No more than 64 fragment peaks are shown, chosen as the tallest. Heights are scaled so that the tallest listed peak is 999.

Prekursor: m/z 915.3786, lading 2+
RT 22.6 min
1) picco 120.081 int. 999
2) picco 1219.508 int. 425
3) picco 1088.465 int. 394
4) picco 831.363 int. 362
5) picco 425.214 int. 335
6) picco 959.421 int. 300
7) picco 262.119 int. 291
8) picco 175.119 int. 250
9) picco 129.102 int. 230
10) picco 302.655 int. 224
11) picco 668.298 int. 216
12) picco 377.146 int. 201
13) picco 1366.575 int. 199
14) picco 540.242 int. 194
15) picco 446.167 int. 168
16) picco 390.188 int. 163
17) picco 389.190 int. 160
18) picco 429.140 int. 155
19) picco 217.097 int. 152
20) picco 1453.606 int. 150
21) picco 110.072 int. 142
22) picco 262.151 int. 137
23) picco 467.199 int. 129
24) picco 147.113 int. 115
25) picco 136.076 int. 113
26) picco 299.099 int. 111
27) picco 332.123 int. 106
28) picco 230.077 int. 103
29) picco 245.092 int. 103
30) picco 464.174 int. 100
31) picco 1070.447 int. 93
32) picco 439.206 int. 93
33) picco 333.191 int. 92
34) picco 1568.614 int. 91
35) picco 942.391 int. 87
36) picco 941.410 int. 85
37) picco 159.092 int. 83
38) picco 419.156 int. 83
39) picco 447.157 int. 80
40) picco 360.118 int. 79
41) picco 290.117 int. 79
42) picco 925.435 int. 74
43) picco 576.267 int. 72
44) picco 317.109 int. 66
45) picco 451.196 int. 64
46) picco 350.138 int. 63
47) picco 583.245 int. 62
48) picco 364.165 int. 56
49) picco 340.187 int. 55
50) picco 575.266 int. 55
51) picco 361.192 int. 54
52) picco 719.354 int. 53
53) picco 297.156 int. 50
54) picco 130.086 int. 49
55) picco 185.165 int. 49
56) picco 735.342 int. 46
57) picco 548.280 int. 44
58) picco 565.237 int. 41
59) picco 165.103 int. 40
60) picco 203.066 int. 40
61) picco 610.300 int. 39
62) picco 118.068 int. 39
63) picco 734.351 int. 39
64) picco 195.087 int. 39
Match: FNDSFMEQYQDYSR, almost certain
Chemical formula: C80H108N20O28S
Monoisotopic mass: 1828.7363 Da
Share of listed intensity explained: 64%
Bonds covered: 12 of 13
Source protein: Alanine aminotransferase 2 (BRADI_1g59220v3, A0A2K2DSF5)
Organism: Brachypodium distachyon
What each peak is: 120.081 imm. F, 136.076 imm. Y, 175.119 y1, 203.066 int(DS), 230.077 int(ND), 245.092 b2-NH3, 262.119 b2, 262.151 y2, 299.099 int(NDS-H2O), 317.109 int(NDS), 360.118 b3-NH3, 377.146 b3, 425.214 y3, 446.167 b4-H2O, 464.174 b4, 540.242 y4, 668.298 y5, 831.363 y6, 941.410 y7-H2O, 942.391 y7-NH3, 959.421 y7, 1070.447 y8-H2O, 1088.465 y8, 1219.508 y9, 1366.575 y10, 1453.606 y11, 1568.614 b12

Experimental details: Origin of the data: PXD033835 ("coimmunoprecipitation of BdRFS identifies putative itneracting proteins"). The sample was taken from Brachypodium distachyon. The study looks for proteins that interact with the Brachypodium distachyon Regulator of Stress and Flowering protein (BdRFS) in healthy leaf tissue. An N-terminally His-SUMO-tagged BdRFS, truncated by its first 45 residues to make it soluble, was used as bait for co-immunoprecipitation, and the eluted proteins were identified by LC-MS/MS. The sample: material: leaf; health: healthy; extract: co-immunoprecipitation eluate, in-gel trypsin digest. Proteins were subjected to digestion with trypsin. Precursors were fragmented using HCD; instrument: Q Exactive HF.